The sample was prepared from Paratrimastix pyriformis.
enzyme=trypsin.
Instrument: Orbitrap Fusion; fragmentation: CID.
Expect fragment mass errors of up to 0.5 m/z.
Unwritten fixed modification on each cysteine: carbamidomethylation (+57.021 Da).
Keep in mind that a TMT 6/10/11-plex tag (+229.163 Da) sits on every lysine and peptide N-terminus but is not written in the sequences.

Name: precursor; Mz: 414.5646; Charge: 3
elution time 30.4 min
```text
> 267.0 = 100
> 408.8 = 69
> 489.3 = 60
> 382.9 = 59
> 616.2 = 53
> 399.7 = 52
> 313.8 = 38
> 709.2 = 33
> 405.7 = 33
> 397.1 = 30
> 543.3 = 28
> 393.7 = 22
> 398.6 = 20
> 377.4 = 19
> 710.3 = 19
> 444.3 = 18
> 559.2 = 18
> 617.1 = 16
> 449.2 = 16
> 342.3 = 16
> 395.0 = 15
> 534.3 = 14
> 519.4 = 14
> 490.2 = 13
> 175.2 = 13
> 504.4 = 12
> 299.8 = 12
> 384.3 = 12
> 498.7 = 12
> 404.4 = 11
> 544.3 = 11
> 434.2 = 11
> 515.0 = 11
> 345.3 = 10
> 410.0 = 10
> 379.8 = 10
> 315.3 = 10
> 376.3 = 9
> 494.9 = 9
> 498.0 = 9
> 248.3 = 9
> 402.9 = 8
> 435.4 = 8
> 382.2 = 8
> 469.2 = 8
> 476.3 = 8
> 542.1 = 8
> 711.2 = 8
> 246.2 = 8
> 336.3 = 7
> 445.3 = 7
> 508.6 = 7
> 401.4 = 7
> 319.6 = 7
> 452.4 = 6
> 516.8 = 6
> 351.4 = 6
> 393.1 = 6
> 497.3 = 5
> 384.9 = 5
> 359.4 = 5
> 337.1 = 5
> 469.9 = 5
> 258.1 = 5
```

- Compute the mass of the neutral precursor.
  Using (m/z − 1.00728) × 3, the mass is 1240.672 Da.

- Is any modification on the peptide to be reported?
  Modifications to report: none.

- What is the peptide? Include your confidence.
  TSAHGDVVAR 99%

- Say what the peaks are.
  408.8 = parent-H2O^3, 489.3 = b3, 616.2 = y6, 399.7 = b6^2, 313.8 = b4^2, 377.4 = y7^2, 444.3 = y4, 617.1 = y6 M+1, 449.2 = b7^2, 342.3 = b5^2, 534.3 = b9^2, 490.2 = b3 M+1, 175.2 = y1, 498.7 = b8^2, 345.3 = y3, 246.2 = y2, 445.3 = y4 M+1

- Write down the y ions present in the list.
  y1, y2, y3, y4, y6 and y7.

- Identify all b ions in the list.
  b3, b4, b5, b6, b7, b8 and b9.

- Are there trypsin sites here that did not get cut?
  Missed sites: 0.